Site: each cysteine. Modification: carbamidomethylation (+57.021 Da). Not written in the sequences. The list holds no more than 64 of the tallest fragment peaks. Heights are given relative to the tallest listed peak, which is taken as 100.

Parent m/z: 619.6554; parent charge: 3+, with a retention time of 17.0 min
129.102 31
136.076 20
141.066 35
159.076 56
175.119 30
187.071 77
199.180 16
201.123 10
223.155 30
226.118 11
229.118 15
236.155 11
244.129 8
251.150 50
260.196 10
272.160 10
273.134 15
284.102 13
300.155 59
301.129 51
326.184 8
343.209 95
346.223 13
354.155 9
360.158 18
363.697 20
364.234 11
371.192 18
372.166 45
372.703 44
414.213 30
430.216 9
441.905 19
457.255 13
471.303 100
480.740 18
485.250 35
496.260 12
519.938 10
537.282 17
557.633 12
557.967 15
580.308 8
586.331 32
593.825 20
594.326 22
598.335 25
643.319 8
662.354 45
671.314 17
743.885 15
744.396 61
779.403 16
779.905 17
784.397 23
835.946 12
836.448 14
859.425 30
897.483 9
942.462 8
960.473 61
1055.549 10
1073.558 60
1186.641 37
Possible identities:
1. GELAYHLITDGTDKPGR[Methyl]	50%
2. GELAYHLITDGTDK[Methyl]PGR	10%
3. anything else	40%
Positional isomers that this scan does not fully resolve.
Precursor neutral mass: 1855.944 Da
Interpreted peaks (best match): 343.209 y_3+; 471.303 y_4+; 236.155 y_4++; 586.331 y_5+; 744.396 y_7+; 372.703 y_7++; 859.425 y_8+; 430.216 y_8++; 960.473 y_9+; 480.740 y_9++; 1073.558 y_10+; 537.282 y_10++; 1186.641 y_11+; 593.825 y_11++; 662.354 y_12++; 743.885 y_13++; 779.403 y_14++; 519.938 y_14+++; 835.946 y_15++; 557.633 y_15+++; 187.071 b_2+; 300.155 b_3+; 371.192 b_4+; 671.314 b_6+; 784.397 b_7+; 897.483 b_8+; 326.184 y_3-NH3+; 363.697 y_7-H2O++; 942.462 y_9-H2O+; 1055.549 y_10-H2O+; 159.076 a_2+; 272.160 a_3+; 643.319 a_6+; 223.155 internal HL-CO; 244.129 internal DK; 251.150 internal HL; 273.134 internal YH-CO; 301.129 internal YH; 364.234 internal HLI; 372.166 internal AYH; 414.213 internal YHL; 485.250 internal LAYH; 136.076 imm. Y; 557.967 y_15+++ M+1; 594.326 y_11++ M+1; 779.905 y_14++ M+1; 836.448 y_15++ M+1

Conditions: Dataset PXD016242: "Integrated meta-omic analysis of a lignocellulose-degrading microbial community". The sample: organism: SEM1b microbial consortium (Ruminiclostridium thermocellum, Coprothermobacter proteolyticus, Methanothermobacter thermautotrophicus and others); material: cells from culture; medium: spruce cellulose medium; time: 13 h. The digesting enzyme was trypsin. Instrument: Q Exactive; fragmentation: HCD.